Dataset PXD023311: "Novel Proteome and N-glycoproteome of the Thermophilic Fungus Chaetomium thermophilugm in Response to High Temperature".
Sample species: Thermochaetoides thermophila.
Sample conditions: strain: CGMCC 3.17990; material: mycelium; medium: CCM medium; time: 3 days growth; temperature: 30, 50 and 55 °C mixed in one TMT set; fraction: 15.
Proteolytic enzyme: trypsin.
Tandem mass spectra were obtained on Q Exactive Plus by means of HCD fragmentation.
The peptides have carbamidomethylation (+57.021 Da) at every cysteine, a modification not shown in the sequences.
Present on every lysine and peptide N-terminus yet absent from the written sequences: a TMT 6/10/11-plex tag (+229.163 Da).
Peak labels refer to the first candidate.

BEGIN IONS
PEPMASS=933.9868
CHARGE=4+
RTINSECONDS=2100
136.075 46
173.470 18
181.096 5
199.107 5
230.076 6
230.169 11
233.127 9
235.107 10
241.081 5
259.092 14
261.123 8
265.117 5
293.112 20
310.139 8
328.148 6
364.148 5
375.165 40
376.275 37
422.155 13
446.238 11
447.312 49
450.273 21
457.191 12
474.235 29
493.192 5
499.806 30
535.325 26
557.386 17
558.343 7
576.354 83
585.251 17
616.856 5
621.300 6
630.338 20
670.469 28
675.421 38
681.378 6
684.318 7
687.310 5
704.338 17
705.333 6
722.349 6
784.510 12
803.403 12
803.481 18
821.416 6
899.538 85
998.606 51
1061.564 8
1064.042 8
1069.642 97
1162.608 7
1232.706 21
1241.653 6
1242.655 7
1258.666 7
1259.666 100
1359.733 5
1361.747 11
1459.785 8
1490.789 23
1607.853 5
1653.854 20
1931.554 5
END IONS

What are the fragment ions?
imm(Y): 136.075
internal PT-18: 181.096
internal PT: 199.107
internal ND: 230.076
intact tag: 230.169
internal YP-28: 233.127
internal AY: 235.107
internal EE-18: 241.081
internal EE: 259.092
internal YP: 261.123
internal YE-28: 265.117
internal YE: 293.112
internal PTE-18: 310.139
internal PTE: 328.148
internal AYE: 364.148
internal PYN: 375.165
y1: 376.275
internal YEE: 422.155
y2: 447.312
internal PTEE: 457.191
internal PYNV: 474.235
internal AYEE: 493.192
b3: 557.386
y3-18: 558.343
y3: 576.354
internal PTEEQ: 585.251
internal PYNVF: 621.300
y9^2: 630.338
b4: 670.469
y4: 675.421
internal PTEEQV: 684.318
internal PYNVFT: 722.349
b5: 784.510
y5: 803.481
b6: 899.538
b7: 998.606
y7: 1061.564
b8: 1069.642
y8: 1162.608
b9: 1232.706
y9-18: 1241.653
y9-18 iso1: 1242.655
y9: 1259.666
b10: 1361.747
y11: 1459.785
b11: 1490.789
b12: 1653.854

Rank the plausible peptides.
LTLLNDVAYEEYPYNVFTVPTEEQVEAK (very high)

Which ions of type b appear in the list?
b3, b4, b5, b6, b7, b8, b9, b10, b11 and b12.

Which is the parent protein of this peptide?
3-hydroxyisobutyryl-CoA hydrolase (CTHT_0061360, G0SFA5, Chaetomium thermophilum), residues 439 to 466.

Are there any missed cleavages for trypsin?
No, none.